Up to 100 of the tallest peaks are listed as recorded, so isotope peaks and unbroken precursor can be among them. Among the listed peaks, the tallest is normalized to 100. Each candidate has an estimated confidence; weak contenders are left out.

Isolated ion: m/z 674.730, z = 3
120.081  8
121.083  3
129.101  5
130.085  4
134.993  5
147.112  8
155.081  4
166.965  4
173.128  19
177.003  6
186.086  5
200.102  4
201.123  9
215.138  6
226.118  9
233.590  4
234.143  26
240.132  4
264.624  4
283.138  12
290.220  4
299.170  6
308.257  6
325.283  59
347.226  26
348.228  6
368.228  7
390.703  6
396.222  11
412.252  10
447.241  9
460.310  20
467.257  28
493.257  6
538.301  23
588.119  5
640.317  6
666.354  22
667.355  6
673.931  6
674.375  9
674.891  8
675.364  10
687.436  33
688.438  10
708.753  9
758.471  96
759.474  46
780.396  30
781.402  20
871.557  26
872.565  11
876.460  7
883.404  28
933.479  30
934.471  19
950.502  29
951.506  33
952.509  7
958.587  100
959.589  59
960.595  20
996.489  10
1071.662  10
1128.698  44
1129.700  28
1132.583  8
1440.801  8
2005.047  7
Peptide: GPQLAAQNLGISLANLLLSK isolated at M+1 (fairly high)
PTMs: none
Formula: C90H157N25O27
Intensity explained: 77%
Backbone bonds with an ion: 17 of 19
Source protein: Porphobilinogen deaminase (HMBS, P08397)
Residues: 326-345
Protein's organism: Homo sapiens
Residues whose order the peaks leave open: G1-P2, N15-L16
Assignments: y1-H2O at 129.101 | y1-NH3 at 130.085 | y1 at 147.112 | b2 at 155.081 | internal-IS-CO at 173.128 | internal-AN at 186.086 | internal-AQ at 200.102 | internal-IS at 201.123 | internal-PQ at 226.118 | y2 at 234.143 | b3 at 283.138 | internal-LAN at 299.170 | y3 at 347.226 | y3 13C at 348.228 | a4 at 368.228 | b4 at 396.222 | internal-LANL at 412.252 | y4 at 460.310 | b5 at 467.257 | b6 at 538.301 | b7 at 666.354 | b7 13C at 667.355 | y6 at 687.436 | y6 13C at 688.438 | y7 at 758.471 | y7 13C at 759.474 | b8 at 780.396 | b8 13C at 781.402 | y8 at 871.557 | y8 13C at 872.565 | b9-NH3 at 876.460 | b10-NH3 at 933.479 | b10 at 950.502 | b10 13C at 951.506 | b10 13C2 at 952.509 | y9 at 958.587 | y9 13C at 959.589 | y9 13C2 at 960.595 | y10 at 1071.662 | y11 at 1128.698 | y11 13C at 1129.700

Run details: Taxonomy: Homo sapiens. Protein digestion was performed with trypsin. The data were collected using HCD fragmentation.